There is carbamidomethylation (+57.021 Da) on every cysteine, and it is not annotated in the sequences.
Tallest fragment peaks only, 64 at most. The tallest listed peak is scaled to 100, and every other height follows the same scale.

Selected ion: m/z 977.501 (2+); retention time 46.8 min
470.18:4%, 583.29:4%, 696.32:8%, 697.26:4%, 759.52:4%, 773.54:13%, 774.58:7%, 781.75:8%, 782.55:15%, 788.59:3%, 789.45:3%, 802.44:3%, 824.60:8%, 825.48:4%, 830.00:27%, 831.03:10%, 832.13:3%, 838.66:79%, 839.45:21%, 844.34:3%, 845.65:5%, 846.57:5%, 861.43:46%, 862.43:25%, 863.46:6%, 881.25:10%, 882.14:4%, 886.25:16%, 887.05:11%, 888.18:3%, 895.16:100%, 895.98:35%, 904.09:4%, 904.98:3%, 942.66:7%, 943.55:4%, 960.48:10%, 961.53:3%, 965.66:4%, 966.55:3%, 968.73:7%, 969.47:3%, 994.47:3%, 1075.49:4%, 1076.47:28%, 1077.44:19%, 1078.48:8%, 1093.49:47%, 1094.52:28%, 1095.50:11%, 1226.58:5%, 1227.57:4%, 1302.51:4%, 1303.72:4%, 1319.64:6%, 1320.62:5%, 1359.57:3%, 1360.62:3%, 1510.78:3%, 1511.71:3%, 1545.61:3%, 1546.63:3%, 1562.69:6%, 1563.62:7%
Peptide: QAMLGQVHEVPEGWLIF (confident, 99%)
Modified residues: none | Matched intensity: 58% | Backbone bonds with an ion: 8 of 16 | Protein: Collagen alpha-1(XVIII) chain (COL18A1, P39060) | Location: 1452-1468 | Species: Homo sapiens | Cleavage: one end was not made by the enzyme | Order not fixed by the main ion series: Q1-L4, G5-V7, H8-E9, P11-E12, G13-W14
Fragment annotation:
838.66 b15++
861.43 y7
862.43 y7 13C
895.16 b16++
960.48 y8
961.53 y8 13C
994.47 b9
1075.49 b10-H2O
1076.47 b10-NH3
1077.44 b10-NH3 13C
1093.49 b10
1094.52 b10 13C
1226.58 y10
1227.57 y10 13C
1302.51 b12-NH3
1319.64 b12
1320.62 b12 13C
1359.57 b13-NH3
1360.62 b13-NH3 13C
1510.78 y13
1511.71 y13 13C
1545.61 b14-NH3
1546.63 b14-NH3 13C
1562.69 b14

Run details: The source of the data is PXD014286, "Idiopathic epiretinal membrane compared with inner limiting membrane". The specimen is from Homo sapiens. Recorded for this sample: material: epiretinal membrane; clinical group: idiopathic epiretinal membrane. Digested with trypsin. These are CID spectra acquired on Orbitrap Fusion. MS2 resolution: low (0.5 m/z tolerance).